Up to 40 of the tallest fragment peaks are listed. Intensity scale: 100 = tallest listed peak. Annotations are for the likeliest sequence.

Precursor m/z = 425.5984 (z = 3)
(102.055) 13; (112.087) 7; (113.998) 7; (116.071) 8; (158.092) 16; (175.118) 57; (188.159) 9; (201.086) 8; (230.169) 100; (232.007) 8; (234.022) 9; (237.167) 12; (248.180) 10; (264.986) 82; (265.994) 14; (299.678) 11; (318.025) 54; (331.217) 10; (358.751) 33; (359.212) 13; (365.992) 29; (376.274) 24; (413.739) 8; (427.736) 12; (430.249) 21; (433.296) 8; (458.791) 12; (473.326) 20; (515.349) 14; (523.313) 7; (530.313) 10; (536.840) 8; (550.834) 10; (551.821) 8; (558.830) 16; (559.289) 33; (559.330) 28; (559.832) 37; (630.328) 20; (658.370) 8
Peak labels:
* 175.118 = y1
* 358.751 = y4^2
* 458.791 = y6^2
* 359.212 = b1
* 430.249 = b2
* 559.289 = b3
* 630.328 = b4
* 550.834 = b6^2
* 158.092 = y1-17
* 515.349 = y2-17
* 331.217 = a1
* 102.055 = imm. E
* 112.087 = imm. R-17
* 230.169 = cleaved tag
Hits:
* (+229.16)-EAEALK(+229.16)R - 0.99
Molecular formula: C50[13C]8H101N13[15N]2O16
Calculated monoisotopic mass: 1273.7760 Da
Error: -2.0 ppm
Share of listed intensity explained: 44%
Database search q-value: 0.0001
Protein: Probable ATP-dependent RNA helicase DDX23 (Ddx23, D3Z0M9)
Location: 169-175
Protein's organism: Mus musculus
Residues whose order the peaks leave open: L5-K6

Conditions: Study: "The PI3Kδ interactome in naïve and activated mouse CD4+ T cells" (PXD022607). Derived from Mus musculus. The digesting enzyme was trypsin. Run on Q Exactive Plus, fragmented with HCD.